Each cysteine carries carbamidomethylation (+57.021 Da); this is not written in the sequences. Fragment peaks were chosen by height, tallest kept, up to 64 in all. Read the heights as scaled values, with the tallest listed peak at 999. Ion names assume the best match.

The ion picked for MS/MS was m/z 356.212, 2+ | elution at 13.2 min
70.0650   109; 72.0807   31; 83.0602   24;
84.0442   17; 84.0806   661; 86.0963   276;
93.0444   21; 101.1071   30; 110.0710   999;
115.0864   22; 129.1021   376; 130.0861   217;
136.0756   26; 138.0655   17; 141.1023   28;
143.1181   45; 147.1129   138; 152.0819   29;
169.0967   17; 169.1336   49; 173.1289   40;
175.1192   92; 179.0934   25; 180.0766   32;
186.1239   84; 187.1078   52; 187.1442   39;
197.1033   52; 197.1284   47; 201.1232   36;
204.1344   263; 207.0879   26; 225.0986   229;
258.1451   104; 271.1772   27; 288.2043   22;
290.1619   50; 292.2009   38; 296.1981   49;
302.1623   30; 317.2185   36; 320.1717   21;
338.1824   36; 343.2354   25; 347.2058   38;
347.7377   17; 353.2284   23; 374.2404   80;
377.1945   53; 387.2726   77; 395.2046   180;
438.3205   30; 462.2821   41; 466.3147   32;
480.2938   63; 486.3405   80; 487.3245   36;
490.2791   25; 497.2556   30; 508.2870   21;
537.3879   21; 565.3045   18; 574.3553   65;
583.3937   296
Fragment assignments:
ion	m/z
K-NH3 immonium	84.0806
L/I immonium	86.0963
K immonium	101.1071
H immonium	110.0710
y1-H2O	129.1021
y1-NH3	130.0861
y1	147.1129
int SI-CO	173.1289
y2-H2O	186.1239
y2-NH3	187.1078
a2	197.1033
int SI	201.1232
y2	204.1344
b2-H2O	207.0879
b2	225.0986
int SIG	258.1451
y3	317.2185
b3-H2O	320.1717
b3	338.1824
precursor-H2O^2	347.2058
y4	374.2404
b4-H2O	377.1945
b4	395.2046
a5	480.2938
y5	487.3245
b5-H2O	490.2791
b5	508.2870
b6	565.3045
y6	574.3553
Peptide: HSIGIGK - very strong, 99%
Modifications: none
Calculated monoisotopic mass: 710.4075 Da
Explained intensity: 73%
Protein: Uncharacterized protein (TGME49_225690, S8G5U5)
Organism: Toxoplasma gondii
Order not fixed by the main ion series: none

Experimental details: Material from Toxoplasma gondii ME49 was analysed. Recorded for this sample: strain: ME49; extract: in-gel tryptic digest. Digestion was done with trypsin. Spectra were acquired on Orbitrap Eclipse.